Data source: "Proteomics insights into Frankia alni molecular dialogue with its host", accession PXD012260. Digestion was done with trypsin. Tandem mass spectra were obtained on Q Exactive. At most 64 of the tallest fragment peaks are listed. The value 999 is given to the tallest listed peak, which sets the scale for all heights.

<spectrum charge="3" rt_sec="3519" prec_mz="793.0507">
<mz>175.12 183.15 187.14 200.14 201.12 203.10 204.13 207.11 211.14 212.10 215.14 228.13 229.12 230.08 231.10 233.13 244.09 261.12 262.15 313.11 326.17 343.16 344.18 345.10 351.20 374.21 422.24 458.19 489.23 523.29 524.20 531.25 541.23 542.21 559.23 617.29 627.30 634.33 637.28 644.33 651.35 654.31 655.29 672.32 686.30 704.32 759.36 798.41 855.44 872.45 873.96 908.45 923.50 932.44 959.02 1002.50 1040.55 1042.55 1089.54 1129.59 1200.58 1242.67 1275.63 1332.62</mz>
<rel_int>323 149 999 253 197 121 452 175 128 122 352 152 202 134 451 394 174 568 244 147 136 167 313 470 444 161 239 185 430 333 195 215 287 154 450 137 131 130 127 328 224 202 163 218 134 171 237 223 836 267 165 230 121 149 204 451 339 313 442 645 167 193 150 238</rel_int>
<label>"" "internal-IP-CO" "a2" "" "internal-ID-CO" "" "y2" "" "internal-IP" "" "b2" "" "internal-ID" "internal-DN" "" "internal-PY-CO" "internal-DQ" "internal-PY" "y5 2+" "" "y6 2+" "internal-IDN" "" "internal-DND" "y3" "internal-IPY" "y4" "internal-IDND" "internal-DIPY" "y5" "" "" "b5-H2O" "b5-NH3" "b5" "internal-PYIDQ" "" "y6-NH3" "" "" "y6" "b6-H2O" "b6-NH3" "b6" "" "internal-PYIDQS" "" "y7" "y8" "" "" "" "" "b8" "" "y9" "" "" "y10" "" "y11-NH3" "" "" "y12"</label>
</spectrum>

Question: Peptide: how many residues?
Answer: 21 residues.

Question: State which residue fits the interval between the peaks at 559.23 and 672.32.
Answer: The interval measures 113.09 and matches leucine or isoleucine (L/I), residue mass 113.08.

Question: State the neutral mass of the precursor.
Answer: M = (m/z − 1.00728) × 3 = 2376.130 Da.

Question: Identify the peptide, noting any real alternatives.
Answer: TIDNDIPYIDQSFGFQTAFGK - 0.99

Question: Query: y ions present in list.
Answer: y2, y3, y4, y5, y6, y7, y8, y9, y10 and y12.

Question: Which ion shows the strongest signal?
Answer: The peak at m/z 187.14 is assigned to a2, which represents the first 2 residues (TI), charge 1+, minus CO.

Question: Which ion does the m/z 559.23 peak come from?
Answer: The signal at m/z 559.23 is annotated b5: the first 5 residues (TIDND), charge 1+.